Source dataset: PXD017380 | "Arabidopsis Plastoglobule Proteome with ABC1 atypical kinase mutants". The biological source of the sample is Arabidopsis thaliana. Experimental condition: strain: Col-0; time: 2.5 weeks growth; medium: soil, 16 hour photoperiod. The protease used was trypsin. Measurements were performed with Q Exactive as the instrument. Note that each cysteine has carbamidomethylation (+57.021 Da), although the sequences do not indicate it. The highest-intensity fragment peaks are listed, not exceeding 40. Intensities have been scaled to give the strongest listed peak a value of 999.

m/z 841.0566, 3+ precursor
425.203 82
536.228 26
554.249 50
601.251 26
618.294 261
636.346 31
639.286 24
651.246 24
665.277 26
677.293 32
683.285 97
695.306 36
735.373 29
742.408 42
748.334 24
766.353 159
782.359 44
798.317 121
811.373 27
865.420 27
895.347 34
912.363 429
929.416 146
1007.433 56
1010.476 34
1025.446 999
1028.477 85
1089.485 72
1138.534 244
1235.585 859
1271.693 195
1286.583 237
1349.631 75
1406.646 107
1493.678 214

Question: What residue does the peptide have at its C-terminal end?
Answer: Lysine [K].

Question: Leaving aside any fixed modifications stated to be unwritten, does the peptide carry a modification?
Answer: Yes. Reportable: oxidation on M6.

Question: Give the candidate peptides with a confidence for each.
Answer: FLEASM(ox)AYVSGNPILNDEEYDK
Match probability: 99%

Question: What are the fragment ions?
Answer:
425.203 y3
536.228 y4-18
554.249 y4
618.294 y10^2+
665.277 y5-18
677.293 b6-18
683.285 y5
695.306 b6
748.334 b7-18
766.353 b7
798.317 y6
895.347 y7-17
912.363 y7
929.416 b8
1007.433 y8-18
1010.476 b9-18
1025.446 y8
1028.477 b9
1138.534 y9
1235.585 y10
1286.583 b12
1349.631 y11
1406.646 y12
1493.678 y13

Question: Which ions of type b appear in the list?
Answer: b6, b7, b8, b9 and b12.

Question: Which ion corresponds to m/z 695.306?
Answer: The peak at m/z 695.306 is b6: the first 6 residues (FLEASM), charge 1+.